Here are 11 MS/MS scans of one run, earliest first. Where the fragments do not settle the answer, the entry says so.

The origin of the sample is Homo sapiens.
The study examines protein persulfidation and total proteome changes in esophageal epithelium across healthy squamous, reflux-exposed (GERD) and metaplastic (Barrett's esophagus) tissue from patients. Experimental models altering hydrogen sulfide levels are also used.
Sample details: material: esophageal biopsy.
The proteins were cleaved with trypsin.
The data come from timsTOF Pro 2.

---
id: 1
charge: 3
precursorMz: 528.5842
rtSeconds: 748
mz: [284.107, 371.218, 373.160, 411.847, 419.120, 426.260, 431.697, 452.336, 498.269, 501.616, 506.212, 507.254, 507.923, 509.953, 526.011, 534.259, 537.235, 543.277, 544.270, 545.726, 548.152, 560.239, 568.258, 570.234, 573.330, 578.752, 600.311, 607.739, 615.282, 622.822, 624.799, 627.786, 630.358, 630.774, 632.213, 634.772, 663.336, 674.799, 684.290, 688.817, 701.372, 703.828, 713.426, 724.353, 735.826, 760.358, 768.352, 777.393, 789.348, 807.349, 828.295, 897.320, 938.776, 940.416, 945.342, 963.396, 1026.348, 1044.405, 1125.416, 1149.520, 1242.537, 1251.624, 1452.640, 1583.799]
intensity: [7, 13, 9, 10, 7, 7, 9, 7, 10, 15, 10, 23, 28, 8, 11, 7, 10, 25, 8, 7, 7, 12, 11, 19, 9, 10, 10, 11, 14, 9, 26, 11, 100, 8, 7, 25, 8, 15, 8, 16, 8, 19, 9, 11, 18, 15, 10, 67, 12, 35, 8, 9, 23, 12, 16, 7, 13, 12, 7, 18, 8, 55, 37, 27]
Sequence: LKEGDTM(diox)M(ox)GQQVAK [90%]
Formula: C63H110N18O25S2; Protein's organism: Homo sapiens
Annotation: 630.358 = y6, 777.393 = y7, 1452.640 = y13-H2O, 807.349 = b7, 543.277 = b5, 507.254 = precursor-CH4SO+++, 570.234 = b10++, 703.828 = y13-CH4SO++, 1149.520 = y11-CH4SO, 735.826 = y13++, 674.799 = b12-H2O++, 760.358 = y7-NH3, 789.348 = b7-H2O, 940.416 = y8, 578.752 = y10++, 506.212 = b9++, 573.330 = y5

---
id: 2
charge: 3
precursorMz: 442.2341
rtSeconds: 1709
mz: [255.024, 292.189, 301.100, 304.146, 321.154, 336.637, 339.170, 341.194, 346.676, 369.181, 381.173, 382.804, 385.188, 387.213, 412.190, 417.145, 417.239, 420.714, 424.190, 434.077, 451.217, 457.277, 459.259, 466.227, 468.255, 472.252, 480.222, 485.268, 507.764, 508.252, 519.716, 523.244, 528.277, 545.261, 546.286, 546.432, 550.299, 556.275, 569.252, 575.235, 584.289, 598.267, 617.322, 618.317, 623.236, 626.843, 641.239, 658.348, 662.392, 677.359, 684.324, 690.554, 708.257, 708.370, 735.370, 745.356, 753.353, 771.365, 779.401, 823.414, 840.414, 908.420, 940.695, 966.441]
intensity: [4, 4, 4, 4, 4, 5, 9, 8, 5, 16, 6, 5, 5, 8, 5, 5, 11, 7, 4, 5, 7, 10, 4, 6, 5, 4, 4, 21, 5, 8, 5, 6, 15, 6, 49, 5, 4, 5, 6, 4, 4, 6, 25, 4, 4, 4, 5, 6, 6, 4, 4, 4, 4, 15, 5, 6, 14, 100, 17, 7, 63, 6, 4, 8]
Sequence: KEQVPS(-h2o)GAELER [40%]; other [60%]
Annotation: 840.414 = y8, 546.286 = y4, 617.322 = y5, 485.268 = b4, 779.401 = b8, 369.181 = b3-NH3, 528.277 = y4-H2O, 708.370 = b7, 417.239 = y3, 457.277 = a4, 420.714 = y8++

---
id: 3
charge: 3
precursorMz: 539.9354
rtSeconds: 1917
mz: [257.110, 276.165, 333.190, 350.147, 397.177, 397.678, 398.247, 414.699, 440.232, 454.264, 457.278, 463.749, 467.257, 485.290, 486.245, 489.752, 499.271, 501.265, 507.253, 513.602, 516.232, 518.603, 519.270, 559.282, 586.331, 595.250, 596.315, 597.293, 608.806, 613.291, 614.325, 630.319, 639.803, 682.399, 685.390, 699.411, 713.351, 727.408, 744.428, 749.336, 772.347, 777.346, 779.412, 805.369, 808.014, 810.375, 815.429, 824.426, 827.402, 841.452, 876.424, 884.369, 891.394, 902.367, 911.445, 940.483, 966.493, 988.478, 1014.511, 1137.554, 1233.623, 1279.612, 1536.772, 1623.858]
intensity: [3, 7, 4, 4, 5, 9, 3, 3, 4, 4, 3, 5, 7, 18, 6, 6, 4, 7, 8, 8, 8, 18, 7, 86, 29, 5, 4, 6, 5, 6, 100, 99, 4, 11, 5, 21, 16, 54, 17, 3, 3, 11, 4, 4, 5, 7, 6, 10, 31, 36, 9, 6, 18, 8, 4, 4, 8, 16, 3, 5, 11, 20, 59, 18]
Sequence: RLQSEINM(ox)AAT(-h2o)ETR [45%]; RLQSEINM(ox)AATE(-h2o)TR [40%]; other [15%]
The site of the modification is ambiguous.
Protein's organism: Homo sapiens
Annotation (top candidate): 614.325 = b5, 630.319 = y6, 559.282 = y5, 727.408 = b6, 841.452 = b7, 827.402 = y8-CH4SO, 586.331 = a5, 699.411 = a6, 485.290 = b4, 891.394 = y8, 518.603 = precursor-CH4SO+++, 713.351 = b13-H2O++, 988.478 = b8, 777.346 = y7, 824.426 = b7-NH3, 276.165 = y2, 597.293 = b5-NH3, 613.291 = y6-NH3, 940.483 = y9-CH4SO, 596.315 = b5-H2O, 398.247 = b3

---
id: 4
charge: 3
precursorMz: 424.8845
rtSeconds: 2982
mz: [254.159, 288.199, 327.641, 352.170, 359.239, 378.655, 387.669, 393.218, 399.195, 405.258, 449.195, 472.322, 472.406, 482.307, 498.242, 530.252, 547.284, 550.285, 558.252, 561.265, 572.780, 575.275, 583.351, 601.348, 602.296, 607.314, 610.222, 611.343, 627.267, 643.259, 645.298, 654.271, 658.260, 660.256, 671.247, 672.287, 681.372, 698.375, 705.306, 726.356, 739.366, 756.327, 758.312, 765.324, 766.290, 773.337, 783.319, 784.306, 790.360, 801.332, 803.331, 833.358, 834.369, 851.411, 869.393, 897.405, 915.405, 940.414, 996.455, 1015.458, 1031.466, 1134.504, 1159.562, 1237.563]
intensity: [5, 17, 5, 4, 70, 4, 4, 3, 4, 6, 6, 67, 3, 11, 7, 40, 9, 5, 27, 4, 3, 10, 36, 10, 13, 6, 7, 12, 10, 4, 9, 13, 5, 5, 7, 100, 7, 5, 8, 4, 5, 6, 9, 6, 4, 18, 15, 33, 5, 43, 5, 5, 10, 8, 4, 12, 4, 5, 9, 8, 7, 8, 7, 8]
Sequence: LKYENELALR with an aluminium ion in place of three protons (+23.958 Da); the site is not settled [90%]
Annotation: 672.287 = b5, 359.239 = y3, 472.322 = y4, 801.332 = b6, 530.252 = a4, 583.351 = y5-H2O, 784.306 = b6-NH3, 558.252 = b4, 773.337 = a6, 288.199 = y2, 783.319 = b6-H2O, 654.271 = b5-H2O, 1159.562 = y9, 1031.466 = y8, 449.195 = b7-NH3++, 327.641 = b5-H2O++, 698.375 = y6-NH3

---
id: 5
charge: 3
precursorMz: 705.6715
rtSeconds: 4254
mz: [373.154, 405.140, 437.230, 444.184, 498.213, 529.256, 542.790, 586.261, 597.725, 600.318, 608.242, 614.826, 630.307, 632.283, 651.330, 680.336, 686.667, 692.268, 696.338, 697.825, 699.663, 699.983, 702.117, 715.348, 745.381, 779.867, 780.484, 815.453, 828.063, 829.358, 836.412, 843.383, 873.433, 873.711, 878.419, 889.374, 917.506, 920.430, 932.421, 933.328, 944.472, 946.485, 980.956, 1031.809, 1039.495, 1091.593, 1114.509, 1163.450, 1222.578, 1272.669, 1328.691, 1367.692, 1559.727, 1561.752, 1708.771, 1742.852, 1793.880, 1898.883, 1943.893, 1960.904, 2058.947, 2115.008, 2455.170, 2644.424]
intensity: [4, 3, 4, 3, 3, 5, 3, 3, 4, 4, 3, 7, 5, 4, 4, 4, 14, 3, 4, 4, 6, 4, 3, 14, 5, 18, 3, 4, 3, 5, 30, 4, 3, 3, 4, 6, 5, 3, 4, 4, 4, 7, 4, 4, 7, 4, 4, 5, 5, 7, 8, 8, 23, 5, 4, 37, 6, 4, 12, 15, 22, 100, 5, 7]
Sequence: GPW(diox)ALEEESLVGREPEER [40%]; other [60%]
Annotation: 2115.008 = precursor, 1742.852 = y15, 836.412 = y14++, 779.867 = y13++, 1960.904 = y16, 715.348 = y12++, 686.667 = y17+++, 1943.893 = y16-NH3, 699.663 = precursor-H2O+++, 980.956 = y16++, 373.154 = b3, 699.983 = precursor-NH3+++, 444.184 = b4, 542.790 = y9++

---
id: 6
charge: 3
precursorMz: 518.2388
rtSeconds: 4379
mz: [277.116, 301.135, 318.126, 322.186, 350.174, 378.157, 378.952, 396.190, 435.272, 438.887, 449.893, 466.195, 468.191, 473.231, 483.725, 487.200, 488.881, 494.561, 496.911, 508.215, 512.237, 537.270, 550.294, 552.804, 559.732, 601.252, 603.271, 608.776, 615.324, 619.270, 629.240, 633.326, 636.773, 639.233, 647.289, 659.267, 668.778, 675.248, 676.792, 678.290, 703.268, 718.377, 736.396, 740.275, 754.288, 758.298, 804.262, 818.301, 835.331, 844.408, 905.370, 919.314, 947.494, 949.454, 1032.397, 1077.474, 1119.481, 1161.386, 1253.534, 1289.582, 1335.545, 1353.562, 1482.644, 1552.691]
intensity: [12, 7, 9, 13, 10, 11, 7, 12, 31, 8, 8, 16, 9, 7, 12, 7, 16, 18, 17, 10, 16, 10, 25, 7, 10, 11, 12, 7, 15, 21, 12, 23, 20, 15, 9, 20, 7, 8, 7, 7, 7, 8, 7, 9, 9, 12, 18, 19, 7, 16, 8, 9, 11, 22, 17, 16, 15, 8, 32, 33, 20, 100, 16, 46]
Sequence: AKFEELNM(ox)DLFR, carrying an aluminium ion in place of three protons (+23.958 Da) at an undetermined site [90%]
Protein's organism: Homo sapiens
Annotation: 1353.562 = y10, 1552.691 = precursor, 435.272 = y3, 550.294 = y4, 1335.545 = y10-H2O, 494.561 = y11+++, 1077.474 = y8, 512.237 = precursor-H2O+++, 322.186 = y2, 629.240 = b5, 601.252 = a5, 559.732 = b9++, 668.778 = y10-NH3++

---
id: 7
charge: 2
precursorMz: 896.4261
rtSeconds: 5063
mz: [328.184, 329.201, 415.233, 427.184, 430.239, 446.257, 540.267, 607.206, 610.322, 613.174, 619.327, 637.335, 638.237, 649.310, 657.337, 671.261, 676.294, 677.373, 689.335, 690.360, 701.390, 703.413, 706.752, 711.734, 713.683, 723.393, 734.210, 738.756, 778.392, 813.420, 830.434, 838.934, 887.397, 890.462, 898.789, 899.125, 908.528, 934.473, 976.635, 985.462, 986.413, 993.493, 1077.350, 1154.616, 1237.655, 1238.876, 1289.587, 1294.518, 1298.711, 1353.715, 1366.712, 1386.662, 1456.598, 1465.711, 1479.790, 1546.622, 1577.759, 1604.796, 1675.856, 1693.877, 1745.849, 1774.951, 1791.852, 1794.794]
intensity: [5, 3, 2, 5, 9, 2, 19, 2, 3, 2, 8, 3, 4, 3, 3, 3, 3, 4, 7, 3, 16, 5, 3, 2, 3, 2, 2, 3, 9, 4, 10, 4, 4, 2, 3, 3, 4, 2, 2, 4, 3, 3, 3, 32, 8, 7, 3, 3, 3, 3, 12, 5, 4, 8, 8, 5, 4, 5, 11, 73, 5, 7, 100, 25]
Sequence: VDIET(ph)PNLEGTLTGPR [90%]
Formula: C73H123N20O30P; Protein's organism: Homo sapiens
Annotation: 1791.852 = precursor, 1154.616 = y11, 540.267 = b5-H3PO4, 701.390 = y7, 1366.712 = y13-H3PO4, 830.434 = y8, 430.239 = y4, 1479.790 = y14-H3PO4, 619.327 = y12-H3PO4++, 1237.655 = y12-H3PO4, 328.184 = b3, 813.420 = y8-NH3, 1577.759 = y14, 638.237 = b5, 993.493 = b9-H3PO4

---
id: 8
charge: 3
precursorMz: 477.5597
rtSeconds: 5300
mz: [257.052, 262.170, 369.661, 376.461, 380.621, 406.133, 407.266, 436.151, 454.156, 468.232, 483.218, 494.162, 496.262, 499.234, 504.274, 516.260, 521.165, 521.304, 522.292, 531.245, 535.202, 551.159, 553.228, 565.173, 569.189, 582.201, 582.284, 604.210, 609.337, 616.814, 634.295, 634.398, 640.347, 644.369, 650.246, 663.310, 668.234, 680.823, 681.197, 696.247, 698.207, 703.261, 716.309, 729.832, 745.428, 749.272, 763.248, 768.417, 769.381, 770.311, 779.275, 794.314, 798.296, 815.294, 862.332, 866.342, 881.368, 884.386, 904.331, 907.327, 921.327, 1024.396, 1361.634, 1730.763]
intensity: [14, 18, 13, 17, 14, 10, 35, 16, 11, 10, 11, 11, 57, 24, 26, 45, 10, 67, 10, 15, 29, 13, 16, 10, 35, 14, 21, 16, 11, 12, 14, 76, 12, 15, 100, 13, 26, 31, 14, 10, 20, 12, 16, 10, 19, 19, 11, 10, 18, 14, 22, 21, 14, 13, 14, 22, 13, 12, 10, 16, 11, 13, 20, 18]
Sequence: VDSLNDEINFLK and an aluminium ion in place of three protons (+23.958 Da), position not fixed by the fragments [40%]; other [60%]
Annotation: 650.246 = b6-H2O, 634.398 = y5, 521.304 = y4, 407.266 = y3, 535.202 = b5-H2O, 504.274 = y4-NH3, 668.234 = b6, 779.275 = b7-H2O, 745.428 = y6-H2O, 553.228 = b5, 1024.396 = b9

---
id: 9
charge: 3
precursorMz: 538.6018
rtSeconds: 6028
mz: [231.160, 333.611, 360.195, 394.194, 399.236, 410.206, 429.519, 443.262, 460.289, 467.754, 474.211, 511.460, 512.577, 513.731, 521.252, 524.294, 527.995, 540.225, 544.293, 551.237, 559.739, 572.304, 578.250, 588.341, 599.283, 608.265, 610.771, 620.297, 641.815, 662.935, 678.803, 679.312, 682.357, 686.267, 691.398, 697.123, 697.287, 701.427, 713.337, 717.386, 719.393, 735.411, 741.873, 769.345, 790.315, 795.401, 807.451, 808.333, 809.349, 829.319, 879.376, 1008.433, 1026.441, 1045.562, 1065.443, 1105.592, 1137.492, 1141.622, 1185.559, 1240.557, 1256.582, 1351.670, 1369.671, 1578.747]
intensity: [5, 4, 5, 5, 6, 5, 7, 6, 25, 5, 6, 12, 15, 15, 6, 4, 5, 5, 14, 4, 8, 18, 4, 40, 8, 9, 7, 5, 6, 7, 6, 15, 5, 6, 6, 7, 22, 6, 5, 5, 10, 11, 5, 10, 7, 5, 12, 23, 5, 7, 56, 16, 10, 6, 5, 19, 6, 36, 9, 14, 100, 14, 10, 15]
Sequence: EAINVEQAFQTIAR with an aluminium ion in place of three protons (+23.958 Da) (unlocalised) [40%]; other [60%]
Annotation: 879.376 = b8, 588.341 = y5, 460.289 = y4, 808.333 = b7, 1008.433 = b9-H2O, 735.411 = y6, 1026.441 = b9, 790.315 = b7-H2O, 1137.492 = b10-NH3, 443.262 = y4-NH3, 641.815 = y11-H2O++, 717.386 = y6-H2O, 410.206 = b4-H2O, 467.754 = y8++

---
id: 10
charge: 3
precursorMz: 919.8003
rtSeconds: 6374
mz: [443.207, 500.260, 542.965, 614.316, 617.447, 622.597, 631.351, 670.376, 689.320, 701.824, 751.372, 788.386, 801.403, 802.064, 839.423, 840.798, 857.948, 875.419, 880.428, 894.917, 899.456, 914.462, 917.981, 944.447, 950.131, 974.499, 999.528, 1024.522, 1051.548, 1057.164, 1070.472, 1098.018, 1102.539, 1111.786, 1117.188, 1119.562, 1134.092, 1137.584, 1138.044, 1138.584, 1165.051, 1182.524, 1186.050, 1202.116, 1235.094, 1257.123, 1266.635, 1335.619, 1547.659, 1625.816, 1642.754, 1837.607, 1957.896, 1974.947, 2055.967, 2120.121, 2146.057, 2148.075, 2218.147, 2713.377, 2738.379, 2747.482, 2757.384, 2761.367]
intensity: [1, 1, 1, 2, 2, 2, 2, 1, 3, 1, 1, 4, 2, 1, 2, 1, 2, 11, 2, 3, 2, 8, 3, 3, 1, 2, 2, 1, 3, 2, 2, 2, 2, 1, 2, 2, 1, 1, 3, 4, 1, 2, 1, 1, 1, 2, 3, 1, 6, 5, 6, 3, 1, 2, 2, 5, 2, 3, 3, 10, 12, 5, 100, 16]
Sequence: LLEQEFADVIVKPHDPATVDEVLR plus an aluminium ion in place of three protons (+23.958 Da), site not determined [40%]; other [60%]
Annotation: 801.403 = y21+++, 999.528 = y9, 614.316 = y5-NH3, 631.351 = y5, 1257.123 = y22-H2O++, 1137.584 = y20++, 1186.050 = b21++

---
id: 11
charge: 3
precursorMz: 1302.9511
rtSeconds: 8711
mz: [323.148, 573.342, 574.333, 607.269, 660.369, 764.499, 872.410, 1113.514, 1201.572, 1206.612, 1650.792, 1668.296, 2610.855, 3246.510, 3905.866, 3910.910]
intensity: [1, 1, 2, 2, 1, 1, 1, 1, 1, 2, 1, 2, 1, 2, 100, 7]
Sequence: VFVGGLSPDTSEEQIKEYFGAFGEIENIELPM(ox)DTK picked at isotope +1 [35%]; VFVGGLSPDTSEEQIKEYFGAFGEIEN(deam)IELPM(ox)DTK [20%]; other [45%]
Annotation (top candidate): 3905.866 = precursor, 607.269 = y5, 3246.510 = y28, 660.369 = b7, 1201.572 = b22++, 573.342 = b6